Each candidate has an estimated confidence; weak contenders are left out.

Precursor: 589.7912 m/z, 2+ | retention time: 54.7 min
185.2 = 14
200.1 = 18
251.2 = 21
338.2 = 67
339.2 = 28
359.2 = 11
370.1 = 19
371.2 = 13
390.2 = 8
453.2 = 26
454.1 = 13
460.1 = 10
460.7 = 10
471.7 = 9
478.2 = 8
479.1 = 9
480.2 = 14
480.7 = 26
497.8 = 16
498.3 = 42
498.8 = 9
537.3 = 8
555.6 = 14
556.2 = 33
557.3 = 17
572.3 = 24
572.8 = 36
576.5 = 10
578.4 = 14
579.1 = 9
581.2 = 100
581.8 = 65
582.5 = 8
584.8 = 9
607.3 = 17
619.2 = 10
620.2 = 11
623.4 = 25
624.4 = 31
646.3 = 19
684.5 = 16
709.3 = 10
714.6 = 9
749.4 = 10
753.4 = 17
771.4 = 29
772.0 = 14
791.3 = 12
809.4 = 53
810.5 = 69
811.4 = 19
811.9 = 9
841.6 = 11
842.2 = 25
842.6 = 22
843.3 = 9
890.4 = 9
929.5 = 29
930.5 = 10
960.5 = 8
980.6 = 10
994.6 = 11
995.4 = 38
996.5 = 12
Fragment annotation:
338.2: y2 +YR
453.2: y3 +D
623.4: y5 +GL
809.4: y7 +GE
994.6: y9 +GQ
497.8: y9^2+
185.2: b2 +AL
370.1: b4 +GQ
556.2: b6 +GE
841.6: b9 +GLD
709.3: b8-NH3
581.2: prec-H2O^2+
581.8: prec-NH3^2+
Best match: ALGQGEGLDYR
Confidence: 0.99
Protein match: Cytochrome b5 heme-binding domain-containing protein (AB1Y20_023437, A0AB34JDZ4) | Protein's organism: Prymnesium parvum | Neutral mass: 1177.568 Da

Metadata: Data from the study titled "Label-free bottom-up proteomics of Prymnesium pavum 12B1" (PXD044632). Sampled organism(s): Prymnesium parvum. Recorded for this sample: strain: 12B1; material: lyophilized cell pellet; extract: tryptic peptides (urea/SDS lysate). Digested with trypsin. Instrument: Orbitrap Fusion (fragmentation by CID). Expect fragment mass errors of up to 0.5 m/z.